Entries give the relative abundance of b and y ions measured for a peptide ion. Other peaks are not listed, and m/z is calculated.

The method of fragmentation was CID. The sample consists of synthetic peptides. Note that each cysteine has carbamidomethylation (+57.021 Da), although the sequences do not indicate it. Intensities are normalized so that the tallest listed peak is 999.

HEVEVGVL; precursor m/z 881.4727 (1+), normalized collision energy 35
267.109 -> I=30 "b2",
366.177 -> I=50 "b3",
495.220 -> I=160 "b4",
594.288 -> I=320 "b5",
615.371 -> I=20 "y6",
651.310 -> I=230 "b6",
750.378 -> I=999 "b7"

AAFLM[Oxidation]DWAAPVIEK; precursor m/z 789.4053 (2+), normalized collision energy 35
276.155 -> I=70 "y2",
290.150 -> I=60 "b3",
389.239 -> I=140 "y3",
403.234 -> I=50 "b4",
457.261 -> I=20 "y8^2",
488.308 -> I=20 "y4",
550.269 -> I=90 "b5",
585.361 -> I=999 "y5",
588.292 -> I=50 "y10^2",
644.834 -> I=230 "y11^2",
656.398 -> I=609 "y6",
665.296 -> I=130 "b6",
718.368 -> I=390 "y12^2",
727.435 -> I=440 "y7",
753.887 -> I=170 "y13^2",
851.376 -> I=250 "b7",
913.514 -> I=180 "y8",
922.413 -> I=370 "b8",
993.450 -> I=589 "b9",
1028.541 -> I=300 "y9",
1090.503 -> I=20 "b10",
1175.577 -> I=260 "y10",
1189.571 -> I=140 "b11",
1288.661 -> I=40 "y11",
1302.655 -> I=120 "b12",
1431.698 -> I=60 "b13"

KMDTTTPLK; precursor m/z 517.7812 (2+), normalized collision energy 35
147.113 -> I=20 "y1",
260.143 -> I=80 "b2",
339.660 -> I=30 "b6^2",
357.250 -> I=190 "y3",
375.170 -> I=100 "b3",
388.213 -> I=100 "y7^2",
444.728 -> I=10 "b8^2",
453.734 -> I=10 "y8^2",
458.297 -> I=70 "y4",
476.217 -> I=20 "b4",
559.345 -> I=60 "y5",
577.265 -> I=20 "b5",
660.393 -> I=260 "y6",
678.313 -> I=120 "b6",
775.420 -> I=619 "y7",
888.450 -> I=300 "b8",
906.460 -> I=999 "y8"

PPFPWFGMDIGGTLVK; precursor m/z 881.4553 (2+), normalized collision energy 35
342.181 -> I=150 "b3",
359.265 -> I=30 "y3",
439.234 -> I=20 "b4",
460.313 -> I=30 "y4",
495.768 -> I=10 "y10^2",
517.334 -> I=30 "y5",
569.302 -> I=10 "y11^2",
574.356 -> I=110 "y6",
625.313 -> I=130 "b5",
662.342 -> I=20 "y12^2",
687.440 -> I=649 "y7",
710.868 -> I=340 "y13^2",
772.382 -> I=170 "b6",
784.403 -> I=350 "y14^2",
802.467 -> I=80 "y8",
829.403 -> I=50 "b7",
832.929 -> I=130 "y15^2",
933.507 -> I=60 "y9",
960.444 -> I=120 "b8",
990.529 -> I=310 "y10",
1075.471 -> I=999 "b9",
1137.597 -> I=270 "y11",
1188.555 -> I=230 "b10",
1245.576 -> I=70 "b11",
1302.598 -> I=70 "b12",
1323.677 -> I=100 "y12",
1403.645 -> I=150 "b13",
1420.729 -> I=579 "y13",
1516.729 -> I=110 "b14",
1567.798 -> I=70 "y14",
1615.798 -> I=140 "b15",
1664.850 -> I=20 "y15"

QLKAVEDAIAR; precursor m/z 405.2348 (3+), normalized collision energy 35
246.156 -> I=888 "y2",
273.156 -> I=222 "y5^2",
335.200 -> I=222 "b6^2",
359.240 -> I=999 "y3",
428.232 -> I=333 "b8^2",
430.277 -> I=333 "y4",
486.777 -> I=222 "y9^2",
545.304 -> I=555 "y5"

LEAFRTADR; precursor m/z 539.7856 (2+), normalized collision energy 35
175.119 -> I=260 "y1",
243.134 -> I=80 "b2",
314.171 -> I=30 "b3",
361.183 -> I=20 "y3",
383.204 -> I=20 "y6^2",
418.722 -> I=999 "y7^2",
461.239 -> I=30 "b4",
462.231 -> I=100 "y4",
483.244 -> I=50 "y8^2",
617.341 -> I=50 "b5",
718.388 -> I=10 "b6",
789.425 -> I=30 "b7",
904.452 -> I=909 "b8"

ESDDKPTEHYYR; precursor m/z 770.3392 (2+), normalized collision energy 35
338.182 -> I=30 "y2",
447.136 -> I=30 "b4",
483.227 -> I=50 "y7^2",
501.246 -> I=60 "y3",
547.275 -> I=509 "y8^2",
575.231 -> I=20 "b5",
604.788 -> I=310 "y9^2",
638.305 -> I=210 "y4",
662.302 -> I=60 "y10^2",
705.818 -> I=130 "y11^2",
868.395 -> I=50 "y6",
902.374 -> I=50 "b8",
965.448 -> I=999 "y7",
1039.433 -> I=20 "b9",
1093.542 -> I=60 "y8",
1202.496 -> I=20 "b10",
1365.559 -> I=20 "b11"

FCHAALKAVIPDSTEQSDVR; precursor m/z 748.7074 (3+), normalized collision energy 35
274.187 -> I=190 "y2",
294.123 -> I=10 "b5^2",
308.106 -> I=30 "b2",
389.214 -> I=40 "y3",
414.713 -> I=30 "b7^2",
445.165 -> I=40 "b3",
450.231 -> I=60 "b8^2",
461.217 -> I=10 "y8^2",
476.246 -> I=40 "y4",
499.766 -> I=230 "b9^2",
516.202 -> I=50 "b4",
518.731 -> I=10 "y9^2",
556.308 -> I=739 "b10^2",
567.257 -> I=899 "y10^2",
587.240 -> I=90 "b5",
604.305 -> I=110 "y5",
623.799 -> I=170 "y11^2",
662.348 -> I=100 "b12^2",
673.333 -> I=20 "y12^2",
700.324 -> I=290 "b6",
705.864 -> I=80 "b13^2",
708.852 -> I=40 "y13^2",
733.348 -> I=130 "y6",
756.387 -> I=20 "b14^2",
772.899 -> I=70 "y14^2",
820.909 -> I=80 "b15^2",
828.419 -> I=80 "b7",
829.441 -> I=100 "y15^2",
834.395 -> I=80 "y7",
864.960 -> I=90 "y16^2",
884.938 -> I=40 "b16^2",
899.456 -> I=50 "b8",
900.479 -> I=180 "y17^2",
921.427 -> I=180 "y8",
928.454 -> I=40 "b17^2",
969.008 -> I=310 "y18^2",
985.967 -> I=380 "b18^2",
998.524 -> I=190 "b9",
1035.502 -> I=40 "b19^2",
1036.454 -> I=100 "y9",
1049.023 -> I=30 "y19^2",
1111.608 -> I=629 "b10",
1133.507 -> I=999 "y10",
1246.591 -> I=70 "y11",
1323.688 -> I=10 "b12"